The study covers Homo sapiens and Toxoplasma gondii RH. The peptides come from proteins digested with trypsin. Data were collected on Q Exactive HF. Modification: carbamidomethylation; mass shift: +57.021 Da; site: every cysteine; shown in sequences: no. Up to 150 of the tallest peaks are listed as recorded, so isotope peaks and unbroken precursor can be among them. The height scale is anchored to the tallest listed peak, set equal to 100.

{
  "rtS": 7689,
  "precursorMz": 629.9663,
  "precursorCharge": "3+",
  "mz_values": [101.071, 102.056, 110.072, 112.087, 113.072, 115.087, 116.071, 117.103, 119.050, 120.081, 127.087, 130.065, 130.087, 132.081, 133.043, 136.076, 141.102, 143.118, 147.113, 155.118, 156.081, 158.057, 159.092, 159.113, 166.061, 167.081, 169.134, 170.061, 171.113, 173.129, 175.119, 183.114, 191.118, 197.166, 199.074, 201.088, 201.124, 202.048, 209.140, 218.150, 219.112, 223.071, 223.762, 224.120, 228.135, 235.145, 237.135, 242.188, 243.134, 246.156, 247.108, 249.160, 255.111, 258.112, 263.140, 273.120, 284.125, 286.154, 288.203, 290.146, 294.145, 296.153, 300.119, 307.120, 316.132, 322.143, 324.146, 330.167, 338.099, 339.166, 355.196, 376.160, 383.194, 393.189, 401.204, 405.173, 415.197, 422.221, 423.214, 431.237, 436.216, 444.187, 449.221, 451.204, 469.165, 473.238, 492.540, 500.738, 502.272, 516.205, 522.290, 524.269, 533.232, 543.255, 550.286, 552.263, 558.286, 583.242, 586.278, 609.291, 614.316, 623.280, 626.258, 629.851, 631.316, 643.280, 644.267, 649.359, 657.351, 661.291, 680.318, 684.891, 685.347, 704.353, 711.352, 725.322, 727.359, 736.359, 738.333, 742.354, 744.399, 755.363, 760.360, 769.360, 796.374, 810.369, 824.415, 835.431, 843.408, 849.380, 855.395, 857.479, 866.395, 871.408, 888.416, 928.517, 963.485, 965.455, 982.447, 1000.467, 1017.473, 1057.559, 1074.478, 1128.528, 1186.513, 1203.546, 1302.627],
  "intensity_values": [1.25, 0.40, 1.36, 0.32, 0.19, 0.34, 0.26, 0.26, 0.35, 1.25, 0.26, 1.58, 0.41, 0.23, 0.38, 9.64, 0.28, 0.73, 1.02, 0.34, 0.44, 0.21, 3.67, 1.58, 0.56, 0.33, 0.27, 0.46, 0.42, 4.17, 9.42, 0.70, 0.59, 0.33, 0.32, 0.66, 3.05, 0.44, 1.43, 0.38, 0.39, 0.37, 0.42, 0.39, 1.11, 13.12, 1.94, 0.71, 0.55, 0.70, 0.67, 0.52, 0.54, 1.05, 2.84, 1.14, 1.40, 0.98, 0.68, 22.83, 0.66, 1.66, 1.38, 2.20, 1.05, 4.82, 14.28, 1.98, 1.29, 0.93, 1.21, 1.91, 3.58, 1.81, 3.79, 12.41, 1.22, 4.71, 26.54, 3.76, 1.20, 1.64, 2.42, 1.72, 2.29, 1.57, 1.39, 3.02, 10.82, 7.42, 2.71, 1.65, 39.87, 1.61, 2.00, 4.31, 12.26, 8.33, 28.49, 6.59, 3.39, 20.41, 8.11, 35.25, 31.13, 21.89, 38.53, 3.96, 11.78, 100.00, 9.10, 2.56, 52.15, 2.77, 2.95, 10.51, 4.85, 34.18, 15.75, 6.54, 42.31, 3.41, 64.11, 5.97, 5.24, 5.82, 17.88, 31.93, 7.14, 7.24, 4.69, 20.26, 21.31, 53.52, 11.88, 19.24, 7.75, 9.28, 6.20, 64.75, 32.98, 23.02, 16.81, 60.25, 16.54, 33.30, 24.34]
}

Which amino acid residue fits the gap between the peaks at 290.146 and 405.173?
A difference of 115.027 is observed; it matches aspartate (D), residue mass 115.027.

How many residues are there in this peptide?
Its length is 14 residues.

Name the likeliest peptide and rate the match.
YVWHVWEQVQQDDR [99%]

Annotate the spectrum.
m/z 101.071: immonium Q
m/z 102.056: immonium E
m/z 110.072: immonium H
m/z 112.087: immonium R-NH3
m/z 136.076: immonium Y
m/z 159.092: immonium W
m/z 175.119: y_1
m/z 209.140: int. HV-CO
m/z 228.135: int. QV
m/z 235.145: a_2
m/z 237.135: int. HV
m/z 258.112: y_4-H2O++
m/z 263.140: b_2
m/z 273.120: y_2-NH3
m/z 286.154: int. VW
m/z 290.146: y_2
m/z 296.153: int. WH-CO
m/z 316.132: int. WE
m/z 322.143: y_5-H2O++
m/z 324.146: int. WH
m/z 405.173: y_3
m/z 415.197: int. VWE
m/z 423.214: int. VWH
m/z 436.216: b_6++
m/z 444.187: int. WEQ
m/z 449.221: b_3
m/z 500.738: b_7++
m/z 516.205: y_4-NH3
m/z 533.232: y_4
m/z 543.255: int. VWEQ
m/z 558.286: a_4
m/z 586.278: b_4
m/z 609.291: int. WHVW
m/z 643.280: y_5-H2O
m/z 644.267: y_5-NH3
m/z 657.351: a_5
m/z 661.291: y_5
m/z 685.347: b_5
m/z 742.354: b_11++
m/z 760.360: y_6
m/z 888.416: y_7
m/z 1000.467: b_7
m/z 1128.528: b_8
m/z 1186.513: y_9-NH3
m/z 1203.546: y_9
Likely also present: SIEALLEAGQAR/2 at m/z 629.35, with b_2 201.124, y_2 246.156, b_3 330.167, b_4 401.204, y_4 431.237, y_5 502.272, y_6 631.316, y_7 744.399, y_9 928.517, y_10 1057.559